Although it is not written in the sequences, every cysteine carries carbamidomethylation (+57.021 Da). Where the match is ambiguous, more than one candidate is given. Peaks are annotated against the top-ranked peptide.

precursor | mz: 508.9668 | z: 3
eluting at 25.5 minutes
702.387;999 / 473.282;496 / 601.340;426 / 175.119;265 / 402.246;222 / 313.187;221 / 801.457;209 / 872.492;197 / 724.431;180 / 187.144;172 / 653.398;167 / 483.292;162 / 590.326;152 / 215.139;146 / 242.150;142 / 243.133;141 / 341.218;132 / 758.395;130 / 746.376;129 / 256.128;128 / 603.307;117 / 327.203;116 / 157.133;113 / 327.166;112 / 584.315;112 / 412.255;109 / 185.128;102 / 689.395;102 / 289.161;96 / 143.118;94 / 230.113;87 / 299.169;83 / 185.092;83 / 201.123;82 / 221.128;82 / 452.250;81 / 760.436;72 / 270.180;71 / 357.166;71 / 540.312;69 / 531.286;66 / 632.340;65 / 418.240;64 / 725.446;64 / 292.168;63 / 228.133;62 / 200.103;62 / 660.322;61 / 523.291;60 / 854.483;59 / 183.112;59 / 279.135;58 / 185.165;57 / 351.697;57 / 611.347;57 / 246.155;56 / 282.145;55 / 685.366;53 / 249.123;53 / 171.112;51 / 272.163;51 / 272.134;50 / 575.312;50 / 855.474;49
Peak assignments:
175.119: y1 +R
289.161: y2 +N
402.246: y3 +L
473.282: y4 +A
601.340: y5 +Q
702.387: y6 +T
351.697: y6^2
801.457: y7 +V
872.492: y8 +A
185.128: b2 +LA
313.187: b3 +Q
412.255: b4 +V
483.292: b5 +A
653.398: b6 +K(ac)
327.203: b6^2
724.431: b7 +A
272.134: y2-NH3
584.315: y5-NH3
685.366: y6-NH3
854.483: y8-H2O
855.474: y8-NH3
157.133: a2
171.112: int. VA
183.112: int. VT-H2O
200.103: int. AQ
201.123: int. VT
228.133: int. QV
230.113: int. TQ
242.150: int. AK(ac)
299.169: int. AQV
341.218: int. VAK(ac)
143.118: imm K(ac)
Sequences that fit:
  LAQVAK(ac)AVTQALNR: 0.98
PTMs: acetylation on K6 | Chemical formula: C66H117N21O20 | Calculated mass: 1523.8784 Da | Precursor error: +0.1 ppm | Share of listed intensity explained: 66% | Protein match: Talin-1 (TLN1, Q9Y490) | Protein's organism: Homo sapiens | Measured neutral mass: 1523.879 Da | Order taken from the database: L1-A2

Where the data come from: Sample source (organism): Homo sapiens. Protein amino groups acetylated, ubiquitin removed by USP2 catalytic core, freed lysine amines chemically tagged; ubiquitinated peptides isolated by COFRADIC fractionation; LC-MS/MS on Q Exactive. The sample was digested using trypsin. The fragmentation method was HCD.